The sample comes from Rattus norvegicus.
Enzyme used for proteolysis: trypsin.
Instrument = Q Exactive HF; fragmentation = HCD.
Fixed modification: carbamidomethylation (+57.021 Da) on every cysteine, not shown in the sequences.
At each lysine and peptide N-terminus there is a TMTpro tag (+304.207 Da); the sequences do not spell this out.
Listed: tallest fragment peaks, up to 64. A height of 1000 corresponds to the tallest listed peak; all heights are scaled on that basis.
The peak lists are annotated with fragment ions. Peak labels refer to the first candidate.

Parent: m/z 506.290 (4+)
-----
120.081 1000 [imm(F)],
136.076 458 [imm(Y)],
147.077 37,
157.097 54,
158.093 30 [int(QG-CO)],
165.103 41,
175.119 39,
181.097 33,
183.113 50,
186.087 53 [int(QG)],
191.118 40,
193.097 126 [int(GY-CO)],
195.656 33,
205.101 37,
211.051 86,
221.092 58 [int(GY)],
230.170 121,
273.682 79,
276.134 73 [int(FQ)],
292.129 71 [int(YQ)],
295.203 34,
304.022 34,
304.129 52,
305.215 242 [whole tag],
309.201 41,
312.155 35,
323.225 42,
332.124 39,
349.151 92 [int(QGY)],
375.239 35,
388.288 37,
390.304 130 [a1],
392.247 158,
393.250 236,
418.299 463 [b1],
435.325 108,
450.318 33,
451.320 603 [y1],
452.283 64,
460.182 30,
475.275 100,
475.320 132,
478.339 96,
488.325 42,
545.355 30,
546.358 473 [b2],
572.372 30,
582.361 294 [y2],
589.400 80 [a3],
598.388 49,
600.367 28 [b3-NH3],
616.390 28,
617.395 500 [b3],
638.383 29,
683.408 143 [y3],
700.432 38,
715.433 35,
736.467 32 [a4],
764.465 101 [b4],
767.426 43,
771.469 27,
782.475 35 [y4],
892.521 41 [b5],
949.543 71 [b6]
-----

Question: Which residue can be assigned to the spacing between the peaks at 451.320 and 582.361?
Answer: The distance between the peaks is 131.041, which fits the residue mass of methionine (M), 131.040.

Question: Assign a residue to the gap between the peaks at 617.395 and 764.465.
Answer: Taking the difference yields 147.070, in agreement with phenylalanine (F), residue mass 147.068.

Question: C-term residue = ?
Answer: Lysine (K).

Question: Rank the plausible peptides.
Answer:
1. LQAFQGYQVTMK [99%]

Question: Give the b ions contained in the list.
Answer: b1, b2, b3, b4, b5 and b6.

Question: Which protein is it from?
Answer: Ornithine transcarbamylase, mitochondrial (Otc, P00481), residues 278 to 289.